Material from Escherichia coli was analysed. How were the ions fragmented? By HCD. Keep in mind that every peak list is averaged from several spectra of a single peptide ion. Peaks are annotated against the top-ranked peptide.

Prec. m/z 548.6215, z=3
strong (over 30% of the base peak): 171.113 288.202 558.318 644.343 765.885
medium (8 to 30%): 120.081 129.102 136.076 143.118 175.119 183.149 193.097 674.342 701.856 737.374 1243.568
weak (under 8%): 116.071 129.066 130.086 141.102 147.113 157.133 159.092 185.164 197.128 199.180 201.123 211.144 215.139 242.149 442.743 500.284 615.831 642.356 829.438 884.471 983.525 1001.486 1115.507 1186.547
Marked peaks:
- y1 +R, 175.119
- y2 +L, 288.202
- y4 +PD, 500.284
- y9²⁺, 558.318
- y10²⁺ +N(deam), 615.831
- y11²⁺ +G, 644.343
- y12²⁺ +D, 701.856
- y13²⁺ +A, 737.374
- y14²⁺ +G, 765.885
- b2 +LG, 171.113
- b3 +A, 242.149
- a2, 143.118
- int. GA, 129.066
- immonium F, 120.081
Candidates:
  LGADGN(deam)ALFRQPDLR, confident, 99%
Modifications: deamidation on N6
Share of listed intensity explained: 64%
Backbone bonds with an ion: 9 of 14
Taxon: Escherichia coli